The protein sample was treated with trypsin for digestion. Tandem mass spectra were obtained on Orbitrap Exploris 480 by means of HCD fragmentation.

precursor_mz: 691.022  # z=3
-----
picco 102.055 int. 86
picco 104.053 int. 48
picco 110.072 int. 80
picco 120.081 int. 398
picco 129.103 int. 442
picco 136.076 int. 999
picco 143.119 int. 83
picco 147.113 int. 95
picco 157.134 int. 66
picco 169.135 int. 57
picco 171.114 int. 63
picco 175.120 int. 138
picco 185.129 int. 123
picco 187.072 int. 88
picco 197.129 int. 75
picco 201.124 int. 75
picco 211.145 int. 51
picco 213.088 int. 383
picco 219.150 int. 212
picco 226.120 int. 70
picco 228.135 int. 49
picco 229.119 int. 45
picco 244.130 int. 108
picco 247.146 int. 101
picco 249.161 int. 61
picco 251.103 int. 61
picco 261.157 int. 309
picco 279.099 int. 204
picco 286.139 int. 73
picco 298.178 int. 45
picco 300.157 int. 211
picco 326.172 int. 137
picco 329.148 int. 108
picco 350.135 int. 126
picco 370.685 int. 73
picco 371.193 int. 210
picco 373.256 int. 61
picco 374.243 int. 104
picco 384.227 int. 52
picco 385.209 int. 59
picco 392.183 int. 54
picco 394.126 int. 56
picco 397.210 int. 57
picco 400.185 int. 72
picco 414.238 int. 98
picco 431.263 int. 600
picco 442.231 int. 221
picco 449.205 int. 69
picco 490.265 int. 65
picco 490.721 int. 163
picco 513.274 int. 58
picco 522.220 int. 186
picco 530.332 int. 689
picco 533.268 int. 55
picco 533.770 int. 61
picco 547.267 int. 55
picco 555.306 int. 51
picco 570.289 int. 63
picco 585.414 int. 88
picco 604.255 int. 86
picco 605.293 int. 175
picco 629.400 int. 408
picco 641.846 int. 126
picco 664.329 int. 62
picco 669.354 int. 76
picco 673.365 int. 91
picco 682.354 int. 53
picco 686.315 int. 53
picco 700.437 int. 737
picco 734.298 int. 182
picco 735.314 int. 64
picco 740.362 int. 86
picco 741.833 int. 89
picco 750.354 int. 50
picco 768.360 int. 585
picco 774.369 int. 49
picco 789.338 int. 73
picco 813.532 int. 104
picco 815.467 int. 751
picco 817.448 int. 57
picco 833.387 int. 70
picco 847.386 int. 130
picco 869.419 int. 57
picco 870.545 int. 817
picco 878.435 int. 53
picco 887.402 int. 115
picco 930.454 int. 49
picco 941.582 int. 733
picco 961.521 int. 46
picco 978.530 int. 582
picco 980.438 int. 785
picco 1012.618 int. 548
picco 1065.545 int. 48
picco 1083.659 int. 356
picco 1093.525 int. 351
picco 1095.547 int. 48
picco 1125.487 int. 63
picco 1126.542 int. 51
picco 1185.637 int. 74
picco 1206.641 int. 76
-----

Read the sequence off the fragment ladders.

A neutral mass of 2070.044 Da follows from the precursor at m/z 691.022 with charge 3+.

y ladder (C-terminus first), start = water + proton (19.018):
y1 147.113: +128.095 = K
y2 261.157: +114.044 = N
y3 374.243: +113.086 = L/I
y4 431.263: +57.020 = G
y5 530.332: +99.069 = V
y6 629.400: +99.068 = V
y7 700.437: +71.037 = A
y8 815.467: +115.030 = D
y9 978.530: +163.063 = Y
y11 1206.641: +228.111 = a mass that would fit D + L/I, or E + V, or M + P
From the final y ion to the whole peptide (MH+): 864.41 = a gap, left open

The b series goes from the N-terminus, and its starting value is a proton (1.007):
b2 247.146: +246.139 = a mass that would fit F + V
b4 490.265: +243.119 = a mass that would fit D + K, or G + W, or R + S
b5 605.293: +115.028 = D
b6 768.360: +163.067 = Y
b8 980.438: +212.078 = a mass that would fit D + P
b9 1093.525: +113.087 = L/I

Joining the ladders at b 768.360 and y 1206.641: 97.06 = P
Joining the ladders at b 980.438 and y 1206.641: 115.02 = D

Partial sequence: (246.139 Da)(243.119 Da)DYPDLYDAVVGLNK. Each L may be isoleucine.

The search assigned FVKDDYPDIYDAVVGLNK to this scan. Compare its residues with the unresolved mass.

246.139 = FV (calculated 246.137)
243.119 = KD (calculated 243.122)
Total: 2070.031 Da calculated, 2070.044 Da from the precursor.

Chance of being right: 99%
Peak annotations: 120.081 is Imm-F; 129.103 is y1-H2O; 136.076 is Imm-Y; 143.119 is int. AV-CO; 147.113 is y1; 171.114 is int. AV; 201.124 is int. DI-CO; 213.088 is int. PD; 219.150 is a2; 228.135 is int. LN; 229.119 is int. DI; 244.130 is y2-NH3; 247.146 is b2; 251.103 is int. DY-CO; 261.157 is y2; 279.099 is int. DY; 286.139 is int. DAV; 326.172 is int. PDI; 350.135 is int. YDA; 374.243 is y3; 384.227 is int. VGLN; 385.209 is int. DAVV; 392.183 is int. DIY; 394.126 is int. DDY; 414.238 is y4-NH3; 431.263 is y4; 449.205 is int. YDAV; 490.265 is b4; 490.721 is b8++; 522.220 is int. KDDY; 530.332 is y5; 547.267 is b9++; 605.293 is b5; 629.400 is y6; 686.315 is b11++; 700.437 is y7; 740.362 is a6; 750.354 is b6-H2O; 768.360 is b6; 815.467 is y8; 978.530 is y9; 980.438 is b8; 1093.525 is b9; 1206.641 is y11
Probable co-eluting peptide: ADIAAAGLDLVVVR [z=2] - 175.120 is y1; 187.072 is b2; 300.157 is b3; 371.193 is b4; 373.256 is y3; 442.231 is b5; 570.289 is b7; 585.414 is y5; 870.545 is y8; 941.582 is y9; 1012.618 is y10; 1083.659 is y11